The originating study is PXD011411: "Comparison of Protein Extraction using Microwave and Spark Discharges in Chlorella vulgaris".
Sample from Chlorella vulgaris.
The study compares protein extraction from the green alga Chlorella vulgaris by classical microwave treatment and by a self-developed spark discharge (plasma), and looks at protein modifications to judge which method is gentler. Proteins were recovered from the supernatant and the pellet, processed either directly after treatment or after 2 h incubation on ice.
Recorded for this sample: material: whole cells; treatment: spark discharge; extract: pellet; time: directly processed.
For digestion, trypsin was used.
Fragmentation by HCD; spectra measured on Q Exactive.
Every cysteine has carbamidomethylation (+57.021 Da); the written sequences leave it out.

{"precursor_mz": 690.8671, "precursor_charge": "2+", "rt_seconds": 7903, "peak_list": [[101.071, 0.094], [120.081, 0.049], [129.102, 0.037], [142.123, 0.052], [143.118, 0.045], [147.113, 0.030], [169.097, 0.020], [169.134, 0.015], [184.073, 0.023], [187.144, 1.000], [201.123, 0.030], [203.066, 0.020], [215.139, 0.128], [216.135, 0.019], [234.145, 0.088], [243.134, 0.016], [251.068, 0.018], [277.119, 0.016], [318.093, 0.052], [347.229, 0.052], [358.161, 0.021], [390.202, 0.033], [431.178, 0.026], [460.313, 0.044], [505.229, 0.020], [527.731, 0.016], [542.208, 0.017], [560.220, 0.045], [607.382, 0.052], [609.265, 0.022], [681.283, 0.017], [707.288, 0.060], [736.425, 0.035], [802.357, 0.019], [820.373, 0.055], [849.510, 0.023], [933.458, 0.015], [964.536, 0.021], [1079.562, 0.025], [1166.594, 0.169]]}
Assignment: TISDDLEFLISK
Confidence: 99%
Runners-up: none
PTMs: none | Chemical formula: C62H101N13O22 | Theoretical neutral mass: 1379.7184 Da | Precursor mass error: +0.9 ppm | Bond coverage: 10 of 11 | Neutral mass: 1379.720 Da
Assignments:
120.08 imm(F)
129.10 y(1)-H2O
147.11 y(1)
187.14 a(2)
201.12 int IS
203.07 int SD
215.14 b(2)
216.14 y(2)-H2O
234.15 y(2)
243.13 int LE
277.12 int EF
318.09 int SDD
347.23 y(3)
358.16 int DLE
390.20 int LEF
431.18 int ISDD
460.31 y(4)
505.23 int DLEF
607.38 y(5)
736.43 y(6)
849.51 y(7)
964.54 y(8)
1079.56 y(9)
1166.59 y(10)